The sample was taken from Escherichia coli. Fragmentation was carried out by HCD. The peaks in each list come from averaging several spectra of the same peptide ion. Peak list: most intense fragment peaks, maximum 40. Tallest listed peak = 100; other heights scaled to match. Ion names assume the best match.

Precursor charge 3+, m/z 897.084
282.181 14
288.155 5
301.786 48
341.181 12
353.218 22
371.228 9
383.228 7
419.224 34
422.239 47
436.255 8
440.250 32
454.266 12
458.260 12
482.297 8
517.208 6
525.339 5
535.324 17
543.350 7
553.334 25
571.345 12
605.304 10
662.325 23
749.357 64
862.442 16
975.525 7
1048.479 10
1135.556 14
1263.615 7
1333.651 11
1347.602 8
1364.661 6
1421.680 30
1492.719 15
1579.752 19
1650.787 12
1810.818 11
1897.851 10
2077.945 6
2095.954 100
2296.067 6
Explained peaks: 419.22: y4; 605.30: y5 +W; 662.33: y6 +G; 749.36: y7 +S; 862.44: y8 +I; 975.53: y9 +L; 1135.56: y10 +C(cam); 1263.62: y11 +Q; 1364.66: y12 +T; 1421.68: y13 +G; 1492.72: y14 +A; 1579.75: y15 +S; 1650.79: y16 +A; 371.23: b4; 458.26: b5 +S; 571.35: b6 +L; 353.22: b4-H2O; 440.25: b5-H2O; 553.33: b6-H2O; 543.35: a6; 288.16: internal SIS
Proposed peptide: VASISLPT(ph)SCASAGTQC(cam)LISGWGNTK 0.65; else VASISLPTS(ph)CASAGTQC(cam)LISGWGNTK 0.30